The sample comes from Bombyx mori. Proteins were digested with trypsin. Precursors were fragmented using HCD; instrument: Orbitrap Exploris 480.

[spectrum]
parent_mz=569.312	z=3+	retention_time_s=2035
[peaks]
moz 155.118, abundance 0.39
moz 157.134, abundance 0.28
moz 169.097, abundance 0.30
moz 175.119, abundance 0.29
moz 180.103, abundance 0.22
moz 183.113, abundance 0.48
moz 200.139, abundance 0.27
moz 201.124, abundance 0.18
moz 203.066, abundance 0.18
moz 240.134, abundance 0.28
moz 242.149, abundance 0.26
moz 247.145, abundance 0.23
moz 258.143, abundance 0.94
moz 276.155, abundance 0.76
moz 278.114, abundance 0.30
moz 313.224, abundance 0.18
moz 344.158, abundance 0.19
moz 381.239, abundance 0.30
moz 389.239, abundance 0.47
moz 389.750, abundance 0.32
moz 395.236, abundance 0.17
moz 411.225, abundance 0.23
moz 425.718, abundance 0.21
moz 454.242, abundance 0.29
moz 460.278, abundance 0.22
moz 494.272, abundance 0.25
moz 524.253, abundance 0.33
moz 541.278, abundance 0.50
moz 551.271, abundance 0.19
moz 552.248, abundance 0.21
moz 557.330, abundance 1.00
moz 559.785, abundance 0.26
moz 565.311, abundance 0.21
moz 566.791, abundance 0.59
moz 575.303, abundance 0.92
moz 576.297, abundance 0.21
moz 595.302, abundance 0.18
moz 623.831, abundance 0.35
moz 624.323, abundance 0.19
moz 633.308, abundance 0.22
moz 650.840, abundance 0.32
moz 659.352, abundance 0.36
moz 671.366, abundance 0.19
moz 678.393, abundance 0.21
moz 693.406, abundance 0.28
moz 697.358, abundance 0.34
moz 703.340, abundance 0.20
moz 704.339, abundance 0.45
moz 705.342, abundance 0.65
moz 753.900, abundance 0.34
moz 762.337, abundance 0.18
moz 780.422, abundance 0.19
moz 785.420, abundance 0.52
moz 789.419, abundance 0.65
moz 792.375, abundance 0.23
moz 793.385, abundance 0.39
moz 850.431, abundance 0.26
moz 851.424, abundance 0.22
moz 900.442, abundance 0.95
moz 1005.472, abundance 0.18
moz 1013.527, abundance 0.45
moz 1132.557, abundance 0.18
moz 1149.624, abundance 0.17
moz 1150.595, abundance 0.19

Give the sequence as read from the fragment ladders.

The precursor, m/z 569.312 with charge state 3+, has neutral mass 1704.914 Da.

y ions, from the C-terminus, starting at water plus a proton (19.018):
y2 276.155: +257.137 = possibly E + K, or R + T (order not shown)
y3 389.239: +113.084 = L/I
y4 460.278: +71.039 = A
y5 557.330: +97.052 = P
y6 671.366: +114.036 = N
y7 785.420: +114.054 = N
y8 900.442: +115.022 = D
y9 1013.527: +113.085 = L/I
y10 1150.595: +137.068 = H
Mass difference, last y ion to MH+: 555.33 = an unread stretch

From a start of one proton (1.007), the b ions read from the N-terminal end:
b2 200.139: +199.132 = possibly A + K (order not shown)
b3 313.224: +113.085 = L/I
b ion 693.406: +380.182 = an unread stretch

The complement of y 1150.595 lies 243.11 from b 313.224: possibly D + K, or G + W (order not shown)

From these steps alone: <199.132>L<243.11>HLDNNPAL<257.137>. Each L may be isoleucine.

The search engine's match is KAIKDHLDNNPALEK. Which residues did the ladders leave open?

Gap 199.132 -> KA (199.132)
Gap 243.11 -> KD (243.122)
Gap 257.137 -> EK (257.138)
Whole peptide: calculated 1704.916 Da, measured 1704.914.

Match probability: 99%
Fragment annotation: 169.097 -> int(PA), 183.113 -> b2-NH3, 200.139 -> b2, 258.143 -> y2-H2O, 276.155 -> y2, 313.224 -> b3, 389.239 -> y3, 395.236 -> b7-NH3²⁺, 411.225 -> int(PALE), 460.278 -> y4, 494.272 -> int(IKDH), 557.330 -> y5, 566.791 -> b10-NH3²⁺, 575.303 -> b10²⁺, 623.831 -> b11²⁺, 633.308 -> y11²⁺, 650.840 -> b12-NH3²⁺, 659.352 -> b12²⁺, 671.366 -> y6, 693.406 -> b6, 697.358 -> y12²⁺, 753.900 -> y13²⁺, 780.422 -> b14²⁺, 785.420 -> y7, 789.419 -> y14²⁺, 900.442 -> y8, 1013.527 -> y9, 1150.595 -> y10